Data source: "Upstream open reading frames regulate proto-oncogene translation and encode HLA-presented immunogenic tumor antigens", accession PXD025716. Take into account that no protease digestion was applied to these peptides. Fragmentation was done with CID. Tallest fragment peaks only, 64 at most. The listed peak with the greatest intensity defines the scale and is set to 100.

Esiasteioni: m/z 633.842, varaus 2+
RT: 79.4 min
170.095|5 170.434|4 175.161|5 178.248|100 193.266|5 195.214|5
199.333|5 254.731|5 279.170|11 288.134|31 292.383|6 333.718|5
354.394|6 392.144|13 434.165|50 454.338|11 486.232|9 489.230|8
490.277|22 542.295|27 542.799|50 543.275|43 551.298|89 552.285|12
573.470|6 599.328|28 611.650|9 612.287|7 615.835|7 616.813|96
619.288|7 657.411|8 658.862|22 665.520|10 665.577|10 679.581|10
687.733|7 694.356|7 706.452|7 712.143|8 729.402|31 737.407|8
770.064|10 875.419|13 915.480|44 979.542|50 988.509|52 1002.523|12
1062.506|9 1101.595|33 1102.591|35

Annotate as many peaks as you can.
551.298 -> b10++ | 988.509 -> b9 | 979.542 -> y9 | 1102.591 -> b10 iso1 | 1101.595 -> b10 | 288.134 -> b2 | 542.295 -> b10-H2O++ | 490.277 -> y9++ | 875.419 -> b8 | 454.338 -> internal KVLL | 279.170 -> y2 | 706.452 -> y6

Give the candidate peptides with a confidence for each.
TWSADSKVLLF
Est. probability: 0.95

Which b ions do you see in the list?
b2, b8, b9 and b10.

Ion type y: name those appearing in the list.
y2, y6 and y9.